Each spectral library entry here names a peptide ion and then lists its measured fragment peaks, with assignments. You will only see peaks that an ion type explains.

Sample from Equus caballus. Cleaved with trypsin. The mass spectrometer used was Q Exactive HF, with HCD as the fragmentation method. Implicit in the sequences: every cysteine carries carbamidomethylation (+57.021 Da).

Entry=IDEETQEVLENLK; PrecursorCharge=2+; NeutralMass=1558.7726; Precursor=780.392
idx	m/e	height %	assignment
1	201.1236	40.56	a2
2	213.0870	14.63	int. ET-18
3	217.0818	11.91	int. DE-28
4	229.1179	97.07	b2
5	231.0969	9.76	int. ET
6	241.0819	8.86	int. EE-18
7	245.0768	42.39	int. DE
8	258.1082	9.20	int. QE
9	259.0929	20.26	int. EE
10	260.1971	19.00	y2
11	330.1670	10.84	a3
12	341.1479	10.93	int. ETQ-18
13	356.1071	8.69	int. DEE-18
14	357.1758	14.49	int. QEV
15	358.1606	47.35	b3
16	359.1580	23.58	int. ETQ
17	374.1178	31.99	int. DEE
18	374.2386	55.55	y3
19	459.2094	11.62	a4
20	485.2657	15.91	y4-18
21	487.2044	20.42	b4
22	503.2838	58.46	y4
23	570.2438	11.94	b5-18
24	616.3662	90.64	y5
25	715.4365	63.70	y6
26	826.4572	17.94	y7-18
27	844.4763	82.75	y7
28	955.5034	40.30	y8-17
29	972.5324	64.37	y8
30	1073.5808	100.00	y9
31	1202.6213	39.49	y10
32	1331.6565	31.34	y11
33	1446.7014	54.17	y12
Conf.: almost certain

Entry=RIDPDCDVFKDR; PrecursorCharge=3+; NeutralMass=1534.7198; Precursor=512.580
idx	m/e	height %	assignment
1	157.1085	3.98	y1-18
2	158.0923	4.26	y1-17
3	175.1190	39.34	y1
4	213.0871	10.13	int. DP
5	270.1919	7.48	b2
6	272.1341	5.52	y2-18
7	273.1186	5.65	y2-17
8	276.0644	13.30	int. DC
9	276.1703	6.05	int. FK
10	283.1582	20.86	y4^2
11	290.1459	79.84	y2
12	299.1538	10.95	b5^2
13	332.6920	18.01	y5^2
14	368.1887	5.06	b3-17
15	385.2195	100.00	b3
16	390.2037	7.10	y6^2
17	418.2412	46.33	y3
18	470.2211	25.90	y7^2
19	482.2711	11.56	b4
20	488.1471	8.60	int. DPDC
21	506.5739	8.47	precursor-18^3
22	506.9092	10.79	precursor-17^3
23	565.3096	88.39	y4
24	567.2573	6.97	y9-18^2
25	576.2589	27.70	y9^2
26	597.2988	70.81	b5
27	664.3771	27.80	y5
28	681.3081	4.41	b11^2
29	757.3324	10.84	b6
30	779.4022	21.30	y6
31	855.3376	7.46	b7-17
32	872.3569	93.62	b7
33	939.4343	7.65	y7
34	971.4238	16.45	b8
35	1054.4620	5.21	y8
36	1118.5011	7.54	b9
Conf.: almost certain